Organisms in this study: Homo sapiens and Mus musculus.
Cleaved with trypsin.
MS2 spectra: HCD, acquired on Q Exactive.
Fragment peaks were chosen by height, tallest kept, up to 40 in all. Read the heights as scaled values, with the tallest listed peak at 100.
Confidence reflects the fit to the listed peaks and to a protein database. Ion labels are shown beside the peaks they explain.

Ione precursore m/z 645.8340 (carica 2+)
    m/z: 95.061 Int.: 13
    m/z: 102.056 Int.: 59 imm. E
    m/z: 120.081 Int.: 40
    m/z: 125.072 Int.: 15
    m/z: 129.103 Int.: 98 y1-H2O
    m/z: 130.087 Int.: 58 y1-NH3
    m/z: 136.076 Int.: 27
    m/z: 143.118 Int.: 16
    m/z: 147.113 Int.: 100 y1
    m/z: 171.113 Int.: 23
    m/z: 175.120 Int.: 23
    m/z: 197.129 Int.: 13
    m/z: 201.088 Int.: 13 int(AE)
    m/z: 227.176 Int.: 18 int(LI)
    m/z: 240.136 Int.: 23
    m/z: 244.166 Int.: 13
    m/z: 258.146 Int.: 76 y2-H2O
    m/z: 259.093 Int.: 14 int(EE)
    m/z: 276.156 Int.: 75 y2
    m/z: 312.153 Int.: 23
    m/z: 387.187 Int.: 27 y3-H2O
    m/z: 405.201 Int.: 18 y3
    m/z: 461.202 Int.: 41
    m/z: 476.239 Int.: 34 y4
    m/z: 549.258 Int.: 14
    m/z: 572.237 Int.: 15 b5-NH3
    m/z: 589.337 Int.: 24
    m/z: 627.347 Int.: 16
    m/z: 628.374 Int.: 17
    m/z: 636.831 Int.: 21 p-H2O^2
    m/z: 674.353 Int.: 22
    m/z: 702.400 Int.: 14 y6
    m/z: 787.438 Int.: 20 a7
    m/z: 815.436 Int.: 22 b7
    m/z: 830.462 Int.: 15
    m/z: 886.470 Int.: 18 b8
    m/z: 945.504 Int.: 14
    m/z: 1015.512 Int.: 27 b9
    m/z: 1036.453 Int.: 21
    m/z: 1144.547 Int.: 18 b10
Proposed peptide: [Formyl]-STRESLIAEEK (confidence 35%); S[Formyl]TRESLIAEEK (confidence 10%); STRES[Formyl]LIAEEK (confidence 10%); ST[Formyl]RESLIAEEK (confidence 5%); something unlisted (confidence 40%)
The peaks do not settle the modification site.
Neutral mass: 1289.653 Da